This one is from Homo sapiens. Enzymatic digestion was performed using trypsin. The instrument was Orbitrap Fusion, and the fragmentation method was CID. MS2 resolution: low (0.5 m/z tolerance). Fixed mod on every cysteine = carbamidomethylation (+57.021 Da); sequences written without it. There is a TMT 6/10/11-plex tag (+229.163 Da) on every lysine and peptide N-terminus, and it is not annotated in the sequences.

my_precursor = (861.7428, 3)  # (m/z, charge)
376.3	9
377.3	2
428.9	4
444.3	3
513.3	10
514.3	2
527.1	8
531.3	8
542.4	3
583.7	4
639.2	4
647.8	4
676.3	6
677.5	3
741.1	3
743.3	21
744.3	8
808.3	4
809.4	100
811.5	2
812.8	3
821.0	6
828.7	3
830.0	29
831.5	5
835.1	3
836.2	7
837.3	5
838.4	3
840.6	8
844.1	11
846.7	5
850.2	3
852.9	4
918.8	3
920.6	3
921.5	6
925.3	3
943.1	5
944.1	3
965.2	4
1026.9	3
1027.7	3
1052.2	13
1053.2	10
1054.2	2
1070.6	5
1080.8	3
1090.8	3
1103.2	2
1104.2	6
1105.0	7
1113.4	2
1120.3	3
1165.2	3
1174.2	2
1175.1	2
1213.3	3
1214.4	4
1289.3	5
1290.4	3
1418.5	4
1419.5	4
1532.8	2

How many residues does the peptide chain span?
Its length is 18 residues.

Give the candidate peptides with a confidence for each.
* DVSPDLSCADEISECYHK: secure, 99%

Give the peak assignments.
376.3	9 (y1)
377.3	2 (y1+i)
428.9	4 (?)
444.3	3 (b2)
513.3	10 (y2)
514.3	2 (y2+i)
527.1	8 (y6²⁺)
531.3	8 (b3)
542.4	3 (?)
583.7	4 (?)
639.2	4 (?)
647.8	4 (?)
676.3	6 (y3)
677.5	3 (y3+i)
741.1	3 (?)
743.3	21 (b5)
744.3	8 (b5+i)
808.3	4 (?)
809.4	100 (b13²⁺)
811.5	2 (?)
812.8	3 (?)
821.0	6 (y11²⁺)
828.7	3 (?)
830.0	29 (?)
831.5	5 (?)
835.1	3 (?)
836.2	7 (y4)
837.3	5 (y4+i)
838.4	3 (?)
840.6	8 (?)
844.1	11 (?)
846.7	5 (?)
850.2	3 (?)
852.9	4 (?)
918.8	3 (?)
920.6	3 (?)
921.5	6 (?)
925.3	3 (?)
943.1	5 (?)
944.1	3 (?)
965.2	4 (y5)
1026.9	3 (?)
1027.7	3 (?)
1052.2	13 (y6)
1053.2	10 (y6+i)
1054.2	2 (?)
1070.6	5 (y16²⁺)
1080.8	3 (?)
1090.8	3 (?)
1103.2	2 (?)
1104.2	6 (?)
1105.0	7 (?)
1113.4	2 (?)
1120.3	3 (?)
1165.2	3 (?)
1174.2	2 (?)
1175.1	2 (?)
1213.3	3 (?)
1214.4	4 (?)
1289.3	5 (b10)
1290.4	3 (b10+i)
1418.5	4 (b11)
1419.5	4 (b11+i)
1532.8	2 (?)

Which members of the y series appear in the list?
y1, y2, y3, y4, y5, y6, y11 and y16.

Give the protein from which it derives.
Chloride channel CLIC-like protein 1 (CLCC1, Q96S66), residues 53 to 70.

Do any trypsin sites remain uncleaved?
Zero missed sites.